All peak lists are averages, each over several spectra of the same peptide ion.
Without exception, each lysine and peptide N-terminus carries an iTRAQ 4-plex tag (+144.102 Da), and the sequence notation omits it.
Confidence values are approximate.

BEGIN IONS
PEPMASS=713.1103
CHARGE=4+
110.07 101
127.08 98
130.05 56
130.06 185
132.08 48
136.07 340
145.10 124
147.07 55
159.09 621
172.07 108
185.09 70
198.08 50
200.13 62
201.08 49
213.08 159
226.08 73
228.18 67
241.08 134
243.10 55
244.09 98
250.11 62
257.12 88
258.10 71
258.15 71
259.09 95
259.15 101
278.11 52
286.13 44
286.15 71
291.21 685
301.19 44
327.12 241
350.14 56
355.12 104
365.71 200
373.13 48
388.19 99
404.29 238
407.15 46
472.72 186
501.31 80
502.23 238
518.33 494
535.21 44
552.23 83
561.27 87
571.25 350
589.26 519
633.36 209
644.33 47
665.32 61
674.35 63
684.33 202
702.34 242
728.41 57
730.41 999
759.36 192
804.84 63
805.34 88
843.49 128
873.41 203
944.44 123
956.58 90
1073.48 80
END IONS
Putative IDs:
1) NENSIGNAEEENYWVLLPDNLK | secure, 99%
Modified residues: only the fixed ones
Chemical formula: C120[13C]6H193N31[15N]2O42
Calculated monoisotopic mass: 2848.4123 Da
Interpreted peaks: Imm-Y 136.07, whole tag 145.10, Imm-W 159.09, internal-GN 172.07, internal-PD-CO 185.09, internal-AE 201.08, internal-PD 213.08, internal-EN-H2O 226.08, internal-EE-H2O 241.08, internal-GNA 243.10, internal-EN 244.09, internal-NY-CO 250.11, internal-WV-CO 258.15, internal-EE 259.09, b1 259.15, internal-NY 278.11, internal-WV 286.15, y1 291.21, internal-PDN 327.12, internal-YW 350.14, internal-EEN-H2O 355.12, y5^2 365.71, internal-EEN 373.13, b2 388.19, y2 404.29, internal-ENY 407.15, y3-NH3 501.31, b3 502.23, y3 518.33, a4 561.27, b4-H2O 571.25, b4 589.26, y4 633.36, a5 674.35, b5-H2O 684.33, b5 702.34, y5 730.41, b6 759.36, y6 843.49, b7 873.41, b8 944.44, y7 956.58, b9 1073.48

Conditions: Organism of origin: Plasmodium falciparum. Note that fragmentation was by HCD.